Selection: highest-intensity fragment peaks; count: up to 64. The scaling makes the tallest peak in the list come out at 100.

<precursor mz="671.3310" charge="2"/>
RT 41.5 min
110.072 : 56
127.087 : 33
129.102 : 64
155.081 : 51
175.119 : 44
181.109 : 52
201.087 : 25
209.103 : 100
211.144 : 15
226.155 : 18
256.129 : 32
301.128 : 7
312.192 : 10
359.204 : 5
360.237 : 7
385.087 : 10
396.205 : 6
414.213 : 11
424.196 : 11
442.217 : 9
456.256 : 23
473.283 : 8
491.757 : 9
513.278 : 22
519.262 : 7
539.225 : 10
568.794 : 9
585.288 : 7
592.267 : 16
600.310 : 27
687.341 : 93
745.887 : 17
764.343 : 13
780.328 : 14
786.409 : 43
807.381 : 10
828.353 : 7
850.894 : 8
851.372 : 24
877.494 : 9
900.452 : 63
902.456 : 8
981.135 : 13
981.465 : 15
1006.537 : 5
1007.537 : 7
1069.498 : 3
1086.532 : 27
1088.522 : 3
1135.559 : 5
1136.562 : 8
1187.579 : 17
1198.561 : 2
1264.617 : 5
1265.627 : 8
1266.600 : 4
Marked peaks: y1 +R at 175.119; y3 +PS at 359.204; y4 +P at 456.256; y5 +G at 513.278; y6 +S at 600.310; y7 +S at 687.341; y8 +V at 786.409; y9 +N at 900.452; y10 +W at 1086.532; y11 +T at 1187.579; b2 +GP at 155.081; b3 +T at 256.129; y9-NH3^2+ at 442.217; y10-NH3 at 1069.498; y11-H2O^2+ at 585.288; b4-H2O at 424.196; b5-NH3 at 539.225; a2 at 127.087; internal WN at 301.128
Top hit: GPTWNVSSGPPSR [secure, 99%]
Mods: none
Monoisotopic mass: 1340.6473 Da
Explained intensity: 46%
Cleavages seen: 10 of 12
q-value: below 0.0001
Source protein: RIKEN cDNA 2900026A02 gene (2900026A02Rik, A0A1B0GR85)
Species: Mus musculus
Measured neutral mass: 1340.647 Da
Likely also present: HAPLTPKEEEYLQAQVR, 3+, precursor 670.35. Ions: b2 at 209.103; y4 at 473.283; y7 at 877.494; y8 at 1006.537; y10 at 1264.617

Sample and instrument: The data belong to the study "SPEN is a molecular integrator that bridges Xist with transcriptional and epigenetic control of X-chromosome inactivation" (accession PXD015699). Taxonomy: Mus musculus. Conditions of this sample: material: nuclear extract; extract: GFP-trap immunoprecipitate. Digestion: trypsin. The peptide ions were fragmented by HCD; the mass spectrometer was Q Exactive HF-X.